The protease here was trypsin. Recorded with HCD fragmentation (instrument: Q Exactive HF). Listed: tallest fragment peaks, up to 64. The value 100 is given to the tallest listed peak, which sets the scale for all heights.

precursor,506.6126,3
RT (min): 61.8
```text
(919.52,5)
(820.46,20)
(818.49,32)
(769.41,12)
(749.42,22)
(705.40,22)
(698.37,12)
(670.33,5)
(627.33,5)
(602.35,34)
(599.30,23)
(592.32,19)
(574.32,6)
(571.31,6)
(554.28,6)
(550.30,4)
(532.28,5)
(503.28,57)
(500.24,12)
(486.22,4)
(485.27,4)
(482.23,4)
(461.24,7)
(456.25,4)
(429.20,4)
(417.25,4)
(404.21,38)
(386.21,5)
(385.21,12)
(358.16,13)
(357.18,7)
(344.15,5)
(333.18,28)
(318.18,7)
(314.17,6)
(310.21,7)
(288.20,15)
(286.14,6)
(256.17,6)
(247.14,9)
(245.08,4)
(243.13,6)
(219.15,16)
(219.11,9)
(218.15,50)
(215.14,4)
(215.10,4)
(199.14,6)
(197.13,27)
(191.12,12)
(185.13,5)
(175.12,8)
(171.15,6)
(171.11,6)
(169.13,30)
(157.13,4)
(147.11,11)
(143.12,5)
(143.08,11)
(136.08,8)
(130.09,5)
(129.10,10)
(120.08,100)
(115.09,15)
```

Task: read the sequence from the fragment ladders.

The precursor has m/z 506.6126 and charge 3+, which gives a neutral mass of 1516.816 Da.

y series, C-terminal end first, starting from the mass of water plus a proton (19.018):
y1 147.11: +128.09 = K
y2 218.15: +71.04 = A
y3 333.18: +115.03 = perhaps D
y4 404.21: +71.03 = A
y5 503.28: +99.07 = V
y6 602.35: +99.07 = V
y7 749.42: +147.07 = F
y8 820.46: +71.04 = A
y9 919.52: +99.06 = V
The whole peptide (MH+) lies 598.30 above the last y ion, matching an unassigned stretch

Take a proton (1.007) as the start and read the b series from the N-terminus:
b2 143.08: +142.07 = perhaps A + A
b3 256.17: +113.09 = L/I
b4 385.21: +129.04 = E
b5 500.24: +115.03 = D
b6 599.30: +99.06 = V
b7 698.37: +99.07 = V
b8 769.41: +71.04 = A

Partial sequence: <142.07>LEDVVAFVVA<115.03>AK. L is written for L/I.

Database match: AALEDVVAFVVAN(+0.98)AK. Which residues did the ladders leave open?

- AA: calculated 142.074, observed 142.07
- N(+0.98): calculated 115.027, observed 115.03
Calculated mass 1516.814 Da; observed 1516.816 Da.

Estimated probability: 99%
Marked peaks: 115.09 -> a2, 120.08 -> Imm-F, 129.10 -> y1-H2O, 130.09 -> y1-NH3, 143.08 -> b2, 143.12 -> internal-VA-CO, 147.11 -> y1, 157.13 -> internal-AL-CO, 171.11 -> internal-VA, 171.15 -> internal-VV-CO, 185.13 -> internal-AL, 191.12 -> internal-AF-CO, 199.14 -> internal-VV, 215.10 -> internal-DV, 215.14 -> internal-LE-CO, 218.15 -> y2, 219.11 -> internal-AF, 219.15 -> internal-FV-CO, 243.13 -> internal-LE, 245.08 -> internal-ED, 247.14 -> internal-FV, 256.17 -> b3, 286.14 -> internal-VAN(+0.98), 314.17 -> internal-ALE, 318.18 -> internal-VAF, 333.18 -> y3, 344.15 -> internal-EDV, 357.18 -> internal-VAN(+0.98)A, 358.16 -> internal-LED, 385.21 -> b4, 386.21 -> y4-H2O, 404.21 -> y4, 417.25 -> internal-VVAF, 429.20 -> internal-ALED, 482.23 -> b5-H2O, 500.24 -> b5, 503.28 -> y5, 571.31 -> a6, 599.30 -> b6, 602.35 -> y6, 698.37 -> b7, 749.42 -> y7, 769.41 -> b8, 820.46 -> y8, 919.52 -> y9